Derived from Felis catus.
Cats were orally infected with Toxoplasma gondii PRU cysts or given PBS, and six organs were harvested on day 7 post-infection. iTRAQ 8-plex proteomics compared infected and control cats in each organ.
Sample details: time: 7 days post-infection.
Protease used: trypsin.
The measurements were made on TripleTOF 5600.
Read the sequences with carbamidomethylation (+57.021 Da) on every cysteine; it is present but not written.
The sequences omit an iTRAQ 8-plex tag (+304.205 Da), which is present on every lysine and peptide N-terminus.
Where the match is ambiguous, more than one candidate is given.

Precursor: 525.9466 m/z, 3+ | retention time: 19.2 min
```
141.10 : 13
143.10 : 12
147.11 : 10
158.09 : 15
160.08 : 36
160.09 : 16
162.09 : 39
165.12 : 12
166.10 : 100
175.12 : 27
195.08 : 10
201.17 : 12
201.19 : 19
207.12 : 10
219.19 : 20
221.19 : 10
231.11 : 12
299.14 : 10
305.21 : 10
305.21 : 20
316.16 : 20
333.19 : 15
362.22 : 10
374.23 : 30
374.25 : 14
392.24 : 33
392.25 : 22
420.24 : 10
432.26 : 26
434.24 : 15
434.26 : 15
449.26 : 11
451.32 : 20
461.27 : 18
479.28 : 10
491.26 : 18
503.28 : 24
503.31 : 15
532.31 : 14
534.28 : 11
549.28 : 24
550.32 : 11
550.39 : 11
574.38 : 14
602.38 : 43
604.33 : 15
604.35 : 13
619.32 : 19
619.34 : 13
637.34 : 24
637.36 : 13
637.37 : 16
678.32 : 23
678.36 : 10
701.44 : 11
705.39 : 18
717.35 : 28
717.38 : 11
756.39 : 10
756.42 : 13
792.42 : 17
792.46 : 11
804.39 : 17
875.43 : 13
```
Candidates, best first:
1. SSASFSTTAVSAR 0.99
Mods: only the fixed ones
Molecular formula: C59[13C]7H110N19[15N]O24
Monoisotopic mass: 1574.8207 Da
Mass error: -1.7 ppm
Share of listed intensity explained: 24%
Bond coverage: 10 of 12
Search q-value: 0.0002
Protein: Syntaxin binding protein 1 (STXBP1, A0ABI8ALC4)
Position in protein: 506-518
Protein's organism: Felis catus
Observed mass: 1574.818 Da
Residues whose order the peaks leave open: T8-A9, S11-A12
Ion assignments:
```
141.10 : 13 ?
143.10 : 12 ?
147.11 : 10 ?
158.09 : 15 y(1)-NH3
160.08 : 36 ?
160.09 : 16 ?
162.09 : 39 ?
165.12 : 12 ?
166.10 : 100 ?
175.12 : 27 y(1)
195.08 : 10 ?
201.17 : 12 ?
201.19 : 19 ?
207.12 : 10 ?
219.19 : 20 ?
221.19 : 10 ?
231.11 : 12 ?
299.14 : 10 ?
305.21 : 10 ?
305.21 : 20 ?
316.16 : 20 y(3)-NH3
333.19 : 15 y(3)
362.22 : 10 ?
374.23 : 30 ?
374.25 : 14 ?
392.24 : 33 ?
392.25 : 22 b(1)
420.24 : 10 ?
432.26 : 26 y(4)
434.24 : 15 ?
434.26 : 15 ?
449.26 : 11 ?
451.32 : 20 ?
461.27 : 18 b(2)-H2O
479.28 : 10 b(2)
491.26 : 18 ?
503.28 : 24 ?
503.31 : 15 ?
532.31 : 14 b(3)-H2O
534.28 : 11 ?
549.28 : 24 y(11)^2+
550.32 : 11 b(3)
550.39 : 11 ?
574.38 : 14 ?
602.38 : 43 ?
604.33 : 15 ?
604.35 : 13 y(6)
619.32 : 19 ?
619.34 : 13 b(4)-H2O
637.34 : 24 ?
637.36 : 13 b(4)
637.37 : 16 ?
678.32 : 23 ?
678.36 : 10 ?
701.44 : 11 ?
705.39 : 18 y(7)
717.35 : 28 ?
717.38 : 11 ?
756.39 : 10 ?
756.42 : 13 ?
792.42 : 17 y(8)
792.46 : 11 ?
804.39 : 17 ?
875.43 : 13 ?
```